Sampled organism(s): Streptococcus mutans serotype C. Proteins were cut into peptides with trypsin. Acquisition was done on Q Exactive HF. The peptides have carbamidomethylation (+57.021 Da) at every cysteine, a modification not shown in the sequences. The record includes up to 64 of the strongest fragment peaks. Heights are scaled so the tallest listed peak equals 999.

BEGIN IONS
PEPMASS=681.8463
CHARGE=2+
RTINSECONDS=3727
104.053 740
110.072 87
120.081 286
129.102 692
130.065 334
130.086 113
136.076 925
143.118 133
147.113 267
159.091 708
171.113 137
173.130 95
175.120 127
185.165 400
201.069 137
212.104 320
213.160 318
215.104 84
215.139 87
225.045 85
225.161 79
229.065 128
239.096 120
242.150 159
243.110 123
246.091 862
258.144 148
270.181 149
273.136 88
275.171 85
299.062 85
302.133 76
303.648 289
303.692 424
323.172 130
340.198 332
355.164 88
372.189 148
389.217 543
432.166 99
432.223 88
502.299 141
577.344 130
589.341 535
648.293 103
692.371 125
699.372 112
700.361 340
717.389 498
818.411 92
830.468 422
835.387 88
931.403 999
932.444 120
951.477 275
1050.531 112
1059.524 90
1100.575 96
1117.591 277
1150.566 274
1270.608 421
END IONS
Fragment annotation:
mz,ion
147.113,y1
275.171,y2
389.217,y3
502.299,y4
589.341,y5
717.389,y6
830.468,y7
1117.591,y9
246.091,b2
432.166,b3
129.102,y1-18
130.086,y1-17
258.144,y2-17
372.189,y3-17
699.372,y6-18
700.361,y6-17
1100.575,y9-17
229.065,b2-17
215.139,int(TI)
242.150,int(IQ)
243.110,int(NQ)
104.053,imm(M)
159.091,imm(W)
Putative peptide: MNWTIQSINQK
Match confidence: very strong, 99%
Mods: none; Monoisotopic mass: 1361.6762 Da; Backbone bonds with an ion: 9 of 10; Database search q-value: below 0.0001; Protein match: Dihydrodipicolinate reductase (IGS65_005290, A0AAX1JZJ1); Protein positions: 213-223; Neutral mass: 1361.678 Da; Order taken from the database: M1-N2
Likely also present: VGIAVDSMPNKPWTDEQR (3+), giving y1 175.120, b3 270.181, y3 432.223, y5 648.293, y8 1059.524